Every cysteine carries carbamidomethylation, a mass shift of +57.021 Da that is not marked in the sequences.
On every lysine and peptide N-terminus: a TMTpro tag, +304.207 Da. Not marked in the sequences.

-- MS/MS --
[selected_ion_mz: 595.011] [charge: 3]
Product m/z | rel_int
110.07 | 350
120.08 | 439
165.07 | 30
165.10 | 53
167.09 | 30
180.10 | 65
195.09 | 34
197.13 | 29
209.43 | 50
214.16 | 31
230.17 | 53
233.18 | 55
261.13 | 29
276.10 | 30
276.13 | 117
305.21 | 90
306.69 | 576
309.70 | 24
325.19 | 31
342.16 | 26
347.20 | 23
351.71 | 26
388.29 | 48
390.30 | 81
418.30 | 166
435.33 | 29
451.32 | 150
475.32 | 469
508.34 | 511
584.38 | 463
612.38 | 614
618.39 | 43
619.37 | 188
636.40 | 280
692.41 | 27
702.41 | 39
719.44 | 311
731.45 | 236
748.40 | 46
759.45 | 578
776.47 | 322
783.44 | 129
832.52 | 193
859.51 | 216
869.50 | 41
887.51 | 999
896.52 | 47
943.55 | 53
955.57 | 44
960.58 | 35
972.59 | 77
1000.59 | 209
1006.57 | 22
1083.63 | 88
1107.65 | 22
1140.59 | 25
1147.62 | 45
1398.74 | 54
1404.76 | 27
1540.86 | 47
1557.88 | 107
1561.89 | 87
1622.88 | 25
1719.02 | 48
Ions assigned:
451.32  y1
508.34  y2
636.40  y3
783.44  y4
896.52  y5
418.30  b1
475.32  b2
612.38  b3
306.69  b3(2+)
759.45  b4
887.51  b5
1000.59  b6
1147.62  b7
618.39  y3-H2O
619.37  y3-NH3
719.44  y4-CH4SO
832.52  y5-CH4SO
960.58  y6-CH4SO
1107.65  y7-CH4SO
869.50  b5-H2O
1083.63  b7-CH4SO
390.30  a1
584.38  a3
731.45  a4
859.51  a5
972.59  a6
167.09  internal GH-CO
195.09  internal GH
261.13  internal LM[+15.9949]
276.10  internal M[+15.9949]Q
276.13  internal FQ
342.16  internal GHF
110.07  immonium H
120.08  immonium F
305.21  intact tag
Suggested sequence: IGHFQLM[+15.9949]QGK, firm
Theoretical neutral mass: 1782.0108 Da
Intensity explained: 84%
Organism: Python bivittatus
Precursor neutral mass: 1782.011 Da

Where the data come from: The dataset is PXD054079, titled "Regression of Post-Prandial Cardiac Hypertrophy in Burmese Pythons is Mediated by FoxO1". The analysed material came from Python bivittatus. Sample details: material: heart ventricle tissue; mixed: pooled feeding timepoints (TMT multiplex). Protease for the digest: trypsin. Note that the instrument was Q Exactive HF-X. Fragment m/z values are singly charged equivalents where a charge could be assigned, and as recorded otherwise.